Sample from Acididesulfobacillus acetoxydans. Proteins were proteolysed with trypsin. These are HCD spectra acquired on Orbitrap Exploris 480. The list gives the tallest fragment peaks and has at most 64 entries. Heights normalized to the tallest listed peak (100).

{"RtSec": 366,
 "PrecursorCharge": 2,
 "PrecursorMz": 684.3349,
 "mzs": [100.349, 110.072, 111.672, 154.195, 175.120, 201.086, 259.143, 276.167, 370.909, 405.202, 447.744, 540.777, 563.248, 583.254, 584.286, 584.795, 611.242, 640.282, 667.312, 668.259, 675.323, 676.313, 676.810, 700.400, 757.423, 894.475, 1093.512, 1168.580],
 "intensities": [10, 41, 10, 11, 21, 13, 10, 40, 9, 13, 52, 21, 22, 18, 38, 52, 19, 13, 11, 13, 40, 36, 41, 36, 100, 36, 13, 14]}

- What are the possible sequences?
  1. AESGEHGPVVETR (99%)

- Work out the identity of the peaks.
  [(757.423, "y7"), (447.744, "y8 2+"), (110.072, "imm H"), (675.323, "precursor-H2O 2+"), (276.167, "y2"), (584.286, "y11 2+"), (700.400, "y6"), (894.475, "y8"), (540.777, "y10 2+"), (175.120, "y1"), (611.242, "b6"), (668.259, "b7"), (201.086, "b2"), (405.202, "y3"), (259.143, "y2-NH3")]

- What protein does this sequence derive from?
  Aldose 1-/Glucose-6-phosphate 1-epimerase (DEACI_1456, A0A8S0VWF2), residues 114 to 126.

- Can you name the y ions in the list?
  y1, y2, y3, y6, y7, y8, y10 and y11.

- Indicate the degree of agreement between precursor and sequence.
  The calculated m/z equals 684.3311; accordingly, the error equals +5.5 ppm.